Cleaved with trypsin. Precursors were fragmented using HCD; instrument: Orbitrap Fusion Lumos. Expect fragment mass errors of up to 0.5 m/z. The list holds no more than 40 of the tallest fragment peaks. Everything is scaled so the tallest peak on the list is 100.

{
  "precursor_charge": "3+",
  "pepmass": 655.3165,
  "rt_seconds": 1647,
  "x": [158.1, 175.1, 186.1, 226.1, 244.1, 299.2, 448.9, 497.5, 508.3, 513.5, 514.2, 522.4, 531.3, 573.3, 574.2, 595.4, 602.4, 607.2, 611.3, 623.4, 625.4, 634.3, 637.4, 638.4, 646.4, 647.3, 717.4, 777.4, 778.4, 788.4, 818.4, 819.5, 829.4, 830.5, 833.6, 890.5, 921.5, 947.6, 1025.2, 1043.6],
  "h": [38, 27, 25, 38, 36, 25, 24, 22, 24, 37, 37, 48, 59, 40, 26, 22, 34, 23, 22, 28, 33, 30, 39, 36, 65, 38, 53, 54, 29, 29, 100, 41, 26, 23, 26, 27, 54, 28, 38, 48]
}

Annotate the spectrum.
175.1 (y(1) +R) | 531.3 (y(4) +LEN) | 646.4 (y(5) +D) | 717.4 (y(6) +A) | 818.4 (y(7) +T) | 1043.6 (y(9) +PQ) | 522.4 (y(9)²⁺) | 833.6 (y(14)²⁺) | 186.1 (b(2) +NA) | 299.2 (b(3) +I) | 921.5 (b(8)) | 829.4 (b(15)-H2O²⁺) | 158.1 (a(2)) | 611.3 (b(6)-H2O or y(16)-H2O³⁺) | 819.5 (y(7) 13C)

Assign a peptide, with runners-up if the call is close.
NAIDKSEYPQTADLENR, confident, 99%

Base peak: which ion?
The identity of the m/z 818.4 peak is y(7): the last 7 residues (TADLENR), charge 1+.